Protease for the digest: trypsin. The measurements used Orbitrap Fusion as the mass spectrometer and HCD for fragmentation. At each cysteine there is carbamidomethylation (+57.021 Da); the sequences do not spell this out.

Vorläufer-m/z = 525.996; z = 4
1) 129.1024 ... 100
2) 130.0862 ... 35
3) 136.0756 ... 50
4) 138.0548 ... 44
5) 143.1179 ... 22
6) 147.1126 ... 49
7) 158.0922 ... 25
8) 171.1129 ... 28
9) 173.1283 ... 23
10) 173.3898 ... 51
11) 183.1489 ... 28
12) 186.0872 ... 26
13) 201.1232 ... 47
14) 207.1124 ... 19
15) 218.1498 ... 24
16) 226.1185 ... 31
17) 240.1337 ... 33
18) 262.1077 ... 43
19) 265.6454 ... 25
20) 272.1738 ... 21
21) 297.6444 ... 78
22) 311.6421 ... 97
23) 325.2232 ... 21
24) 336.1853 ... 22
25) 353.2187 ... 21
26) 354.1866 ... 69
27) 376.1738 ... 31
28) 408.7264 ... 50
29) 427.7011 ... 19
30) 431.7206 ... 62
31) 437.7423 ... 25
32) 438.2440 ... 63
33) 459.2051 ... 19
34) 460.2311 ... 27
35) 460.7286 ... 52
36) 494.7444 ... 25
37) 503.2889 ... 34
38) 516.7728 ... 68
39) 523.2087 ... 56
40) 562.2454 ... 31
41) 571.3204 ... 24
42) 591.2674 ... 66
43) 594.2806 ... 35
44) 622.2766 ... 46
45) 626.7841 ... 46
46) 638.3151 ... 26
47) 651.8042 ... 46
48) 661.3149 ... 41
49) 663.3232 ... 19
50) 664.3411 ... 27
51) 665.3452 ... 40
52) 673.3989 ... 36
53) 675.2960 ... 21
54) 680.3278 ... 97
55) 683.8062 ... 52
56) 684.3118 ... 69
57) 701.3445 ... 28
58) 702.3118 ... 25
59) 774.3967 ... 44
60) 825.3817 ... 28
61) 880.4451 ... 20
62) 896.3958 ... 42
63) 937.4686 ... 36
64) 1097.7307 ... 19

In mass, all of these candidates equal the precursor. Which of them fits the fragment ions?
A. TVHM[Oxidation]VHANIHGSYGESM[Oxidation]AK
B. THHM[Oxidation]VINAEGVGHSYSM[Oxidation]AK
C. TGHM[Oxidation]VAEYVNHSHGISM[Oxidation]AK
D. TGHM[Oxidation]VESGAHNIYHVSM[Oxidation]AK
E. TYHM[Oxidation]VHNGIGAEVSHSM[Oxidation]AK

It's B: THHM[Oxidation]VINAEGVGHSYSM[Oxidation]AK.

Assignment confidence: secure
Marked peaks:
- y1-H2O+, 129.10
- y1-NH3+, 130.09
- immonium Y, 136.08
- y1+, 147.11
- y2-NH3+, 201.12
- y2+, 218.15
- b4++, 262.11
- b5++, 311.64
- b3+, 376.17
- b8++, 460.73
- b4+, 523.21
- y11++, 591.27
- b11-H2O++, 594.28
- b5+, 622.28
- y12++, 626.78
- y6-CH4SO+, 638.32
- y13-CH4SO++, 651.80
- y13-NH3++, 675.30
- y13++, 683.81
- y13++ isotope, 684.31
- y6+, 702.31
- b15++, 825.38
- y8+, 896.40